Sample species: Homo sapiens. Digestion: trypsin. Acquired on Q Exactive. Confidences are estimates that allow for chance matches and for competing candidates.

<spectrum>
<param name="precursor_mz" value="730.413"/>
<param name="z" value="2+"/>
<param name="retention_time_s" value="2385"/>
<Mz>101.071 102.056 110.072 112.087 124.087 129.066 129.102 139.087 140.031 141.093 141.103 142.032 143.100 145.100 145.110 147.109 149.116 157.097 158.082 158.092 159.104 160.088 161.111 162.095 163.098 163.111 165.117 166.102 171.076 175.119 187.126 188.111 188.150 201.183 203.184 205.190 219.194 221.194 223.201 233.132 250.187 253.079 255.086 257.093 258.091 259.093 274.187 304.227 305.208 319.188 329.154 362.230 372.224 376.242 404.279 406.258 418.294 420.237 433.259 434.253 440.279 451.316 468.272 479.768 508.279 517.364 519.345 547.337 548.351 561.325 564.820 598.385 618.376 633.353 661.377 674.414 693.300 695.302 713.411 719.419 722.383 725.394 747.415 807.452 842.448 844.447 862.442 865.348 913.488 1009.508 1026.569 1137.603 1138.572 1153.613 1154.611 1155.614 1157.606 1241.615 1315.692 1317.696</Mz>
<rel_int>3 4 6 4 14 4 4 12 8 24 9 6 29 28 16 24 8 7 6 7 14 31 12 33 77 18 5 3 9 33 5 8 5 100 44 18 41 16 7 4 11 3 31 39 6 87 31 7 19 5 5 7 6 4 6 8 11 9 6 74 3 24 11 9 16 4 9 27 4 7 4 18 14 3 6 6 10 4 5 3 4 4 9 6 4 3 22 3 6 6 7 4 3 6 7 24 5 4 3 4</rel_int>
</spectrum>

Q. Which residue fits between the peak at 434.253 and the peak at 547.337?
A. That is a gap of 113.084, so it matches leucine or isoleucine (L/I) (residue mass 113.084).

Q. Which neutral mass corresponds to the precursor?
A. 1458.811 Da, found by subtracting 1.00728 from the m/z and multiplying the difference by 2.

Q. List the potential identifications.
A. (itraq8)-EIAQ(deam)DFK(itraq8)
ID confidence: 99%

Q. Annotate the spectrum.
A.
| m/z | ion |
|---|---|
| 102.06 | imm E |
| 305.21 | tag ion |
| 406.26 | a1 |
| 434.25 | b1 |
| 451.32 | y1 |
| 519.35 | a2 |
| 547.34 | b2 |
| 598.39 | y2 |
| 618.38 | b3 |
| 713.41 | y3 |
| 719.42 | a4 |
| 747.42 | b4 |
| 842.45 | y4 |
| 862.44 | b5 |
| 913.49 | y5 |
| 1009.51 | b6 |
| 1026.57 | y6 |

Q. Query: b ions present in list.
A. b1, b2, b3, b4, b5 and b6.

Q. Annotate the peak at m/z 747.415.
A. It is b4 at m/z 747.415: the first 4 residues (EIAQ), charge 1+.

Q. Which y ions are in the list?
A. y1, y2, y3, y4, y5 and y6.